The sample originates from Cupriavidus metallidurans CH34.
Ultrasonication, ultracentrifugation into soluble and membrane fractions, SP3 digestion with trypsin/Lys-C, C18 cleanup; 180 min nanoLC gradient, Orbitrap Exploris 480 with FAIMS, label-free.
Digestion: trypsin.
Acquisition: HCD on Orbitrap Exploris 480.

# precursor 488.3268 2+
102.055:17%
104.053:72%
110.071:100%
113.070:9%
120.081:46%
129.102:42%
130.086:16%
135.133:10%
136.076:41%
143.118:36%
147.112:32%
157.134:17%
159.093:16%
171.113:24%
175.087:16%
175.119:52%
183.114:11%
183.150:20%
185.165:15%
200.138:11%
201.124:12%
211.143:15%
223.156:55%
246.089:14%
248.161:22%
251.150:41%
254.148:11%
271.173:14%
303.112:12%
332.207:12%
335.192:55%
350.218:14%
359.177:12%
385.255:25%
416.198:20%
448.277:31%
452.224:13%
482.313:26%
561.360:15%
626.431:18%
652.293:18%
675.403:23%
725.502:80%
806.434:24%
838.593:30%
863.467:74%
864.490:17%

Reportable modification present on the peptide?
Modifications to report: none.

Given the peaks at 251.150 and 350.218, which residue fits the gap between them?
Measured gap 99.068 versus residue mass 99.068: a match to valine (V).

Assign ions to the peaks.
175.12 [y1]; 385.26 [y3]; 626.43 [y5]; 725.50 [y6]; 838.59 [y7]; 251.15 [b2]; 350.22 [b3]; 271.17 [y2-17]; 332.21 [b3-18]; 223.16 [a2]; 110.07 [H immonium]

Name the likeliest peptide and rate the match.
- HLVIKPLR - very strong